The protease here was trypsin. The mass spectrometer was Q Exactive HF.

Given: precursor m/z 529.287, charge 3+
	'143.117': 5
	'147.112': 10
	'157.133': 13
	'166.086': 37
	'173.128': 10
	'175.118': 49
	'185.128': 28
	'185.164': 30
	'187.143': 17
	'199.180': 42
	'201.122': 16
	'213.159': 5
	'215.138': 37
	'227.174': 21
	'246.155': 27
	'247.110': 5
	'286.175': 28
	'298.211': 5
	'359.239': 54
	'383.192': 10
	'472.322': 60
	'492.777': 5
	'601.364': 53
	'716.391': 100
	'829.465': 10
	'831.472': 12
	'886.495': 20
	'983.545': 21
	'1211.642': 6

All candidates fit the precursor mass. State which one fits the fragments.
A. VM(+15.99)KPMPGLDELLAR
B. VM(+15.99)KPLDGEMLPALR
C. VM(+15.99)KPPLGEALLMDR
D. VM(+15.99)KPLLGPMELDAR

A.

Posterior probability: 0.95
Fragment annotation:
m/z 175.118: y1
m/z 246.155: y2
m/z 359.239: y3
m/z 472.322: y4
m/z 601.364: y5
m/z 716.391: y6
m/z 886.495: y8
m/z 983.545: y9
m/z 1211.642: y11
m/z 247.110: b2
m/z 157.133: int(LA-CO)
m/z 185.128: int(LA)
m/z 199.180: int(LL-CO)
m/z 227.174: int(LL)
m/z 298.211: int(LLA)
m/z 383.192: int(PGLD)